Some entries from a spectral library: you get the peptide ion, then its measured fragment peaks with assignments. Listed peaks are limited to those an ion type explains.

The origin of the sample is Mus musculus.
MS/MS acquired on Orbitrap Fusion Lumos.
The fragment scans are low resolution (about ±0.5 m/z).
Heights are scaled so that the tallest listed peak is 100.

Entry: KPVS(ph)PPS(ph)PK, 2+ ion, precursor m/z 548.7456
129.1  81% y1-H2O+
147.2  24% y1+
226.2  46% b2+
307.1  41% b3-H2O+
313.1  53% y3-H3PO4+
325.2  41% b3+
394.3  68% b4-H3PO4+
395.3  20% b4-H3PO4+ isotope
410.2  30% y4-H3PO4+
491.3  40% b5-H3PO4+
499.7  81% prec-H3PO4++
507.3  86% y5-H3PO4+
605.2  62% y5+
755.3  32% b7-H3PO4+ or y6-NH3+
772.4  100% y6+
870.3  95% y8-H3PO4+
Conf.: 99%